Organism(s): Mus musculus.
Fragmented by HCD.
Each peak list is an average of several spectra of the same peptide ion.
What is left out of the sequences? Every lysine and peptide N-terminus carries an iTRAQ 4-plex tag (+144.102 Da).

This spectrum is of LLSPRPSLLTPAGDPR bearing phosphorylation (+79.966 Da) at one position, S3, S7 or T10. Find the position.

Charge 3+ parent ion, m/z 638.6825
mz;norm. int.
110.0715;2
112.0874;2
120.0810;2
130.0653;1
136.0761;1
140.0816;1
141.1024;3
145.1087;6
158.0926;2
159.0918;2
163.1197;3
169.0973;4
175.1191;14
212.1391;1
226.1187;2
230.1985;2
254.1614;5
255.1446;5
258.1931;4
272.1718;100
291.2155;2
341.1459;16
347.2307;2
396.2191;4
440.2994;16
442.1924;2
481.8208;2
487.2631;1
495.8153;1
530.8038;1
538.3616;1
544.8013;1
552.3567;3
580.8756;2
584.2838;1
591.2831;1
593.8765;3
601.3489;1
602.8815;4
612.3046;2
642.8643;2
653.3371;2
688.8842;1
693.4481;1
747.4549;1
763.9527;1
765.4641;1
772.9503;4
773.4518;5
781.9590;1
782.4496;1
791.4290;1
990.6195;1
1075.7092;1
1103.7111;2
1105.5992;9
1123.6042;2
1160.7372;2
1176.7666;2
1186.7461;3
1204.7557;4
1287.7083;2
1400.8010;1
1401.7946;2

The site is S3, and the peptide is written LLS(+79.97)PRPSLLTPAGDPR. Looking at b5^2 at 396.2191, y13^2 at 688.8842 and y11 at 1123.6042, the match is with S3, not with S7. S3 fits b5^2 at 396.2191, y13^2 at 688.8842 and y11 at 1123.6042; the alternative, T10, fails to.

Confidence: 99%
Ion assignments:
m/z 175.12: y1
m/z 272.17: y2
m/z 612.30: y6
m/z 1123.60: y11
m/z 688.88: y13^2
m/z 258.19: b1
m/z 791.43: b5
m/z 396.22: b5^2
m/z 544.80: b8^2
m/z 601.35: b9^2
m/z 158.09: y1-NH3
m/z 254.16: y2-H2O
m/z 255.14: y2-NH3
m/z 1105.60: y11-H2O
m/z 440.30: b3-H3PO4
m/z 693.45: b5-H3PO4
m/z 347.23: b5-H3PO4^2
m/z 990.62: b8-H3PO4
m/z 495.82: b8-H3PO4^2
m/z 1103.71: b9-H3PO4
m/z 552.36: b9-H3PO4^2
m/z 1204.76: b10-H3PO4
m/z 602.88: b10-H3PO4^2
m/z 642.86: b10-H2O^2
m/z 772.95: b14-H3PO4^2
m/z 230.20: a1
m/z 141.10: PA-CO internal
m/z 169.10: PA internal
m/z 226.12: PAG internal
m/z 341.15: PAGD internal
m/z 112.09: imm(R-NH3)
m/z 145.11: intact tag
m/z 773.45: b14-H3PO4^2+i